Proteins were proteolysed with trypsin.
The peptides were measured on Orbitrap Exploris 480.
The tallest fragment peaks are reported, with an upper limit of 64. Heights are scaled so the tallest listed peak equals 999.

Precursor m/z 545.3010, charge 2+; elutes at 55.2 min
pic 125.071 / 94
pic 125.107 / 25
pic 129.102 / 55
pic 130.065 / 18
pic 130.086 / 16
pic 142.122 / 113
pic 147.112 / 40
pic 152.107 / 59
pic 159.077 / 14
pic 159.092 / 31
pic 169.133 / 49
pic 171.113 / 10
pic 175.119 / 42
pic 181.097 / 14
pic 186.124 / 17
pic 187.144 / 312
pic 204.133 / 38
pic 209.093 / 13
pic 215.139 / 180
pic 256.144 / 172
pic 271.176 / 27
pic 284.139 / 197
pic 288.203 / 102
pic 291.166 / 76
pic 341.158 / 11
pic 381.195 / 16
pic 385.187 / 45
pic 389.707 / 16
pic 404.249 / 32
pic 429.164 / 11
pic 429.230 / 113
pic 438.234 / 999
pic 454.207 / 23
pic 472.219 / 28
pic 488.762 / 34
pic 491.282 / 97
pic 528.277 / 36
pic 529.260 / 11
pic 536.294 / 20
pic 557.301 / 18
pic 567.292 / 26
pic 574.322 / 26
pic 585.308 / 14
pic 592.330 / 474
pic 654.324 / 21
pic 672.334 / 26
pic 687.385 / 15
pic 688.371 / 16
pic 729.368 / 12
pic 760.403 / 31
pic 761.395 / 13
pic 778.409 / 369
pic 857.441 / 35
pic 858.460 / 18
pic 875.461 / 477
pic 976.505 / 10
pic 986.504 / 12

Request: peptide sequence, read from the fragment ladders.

A neutral mass of 1088.587 Da follows from the precursor at m/z 545.3010 with charge 2+.

y series (read from the C-terminus; start 19.018, water plus a proton):
y1 147.112: +128.094 = K
y2 204.133: +57.021 = G
y3 291.166: +87.033 = S
y4 404.249: +113.083 = L/I
y5 491.282: +87.033 = S
y6 592.330: +101.048 = T
y7 778.409: +186.079 = W
y8 875.461: +97.052 = P
y9 976.505: +101.044 = T
Between the last y ion and the whole peptide (MH+): 113.09 = L/I

Peptide: LTPWTSLSGK | calculated mass: 1088.587 Da. Note that the steps do not separate L from I.

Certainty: 0.99
Assignments: 438.234 is y8++, 875.461 is y8+, 592.330 is y6+, 778.409 is y7+, 187.144 is a2+, 284.139 is int PW, 215.139 is b2+, 256.144 is int PW-CO, 429.230 is y8-H2O++, 491.282 is y5+, 291.166 is y3+, 129.102 is y1-H2O+, 385.187 is int TPW, 147.112 is y1+, 204.133 is y2+, 488.762 is y9++, 404.249 is y4+, 760.403 is y7-H2O+, 159.092 is immonium W, 472.219 is int PWTS, 574.322 is y6-H2O+, 672.334 is int PWTSLS, 536.294 is precursor-H2O++, 186.124 is y2-H2O+, 381.195 is y7-NH3++, 130.086 is y1-NH3+, 389.707 is y7++, 976.505 is y9+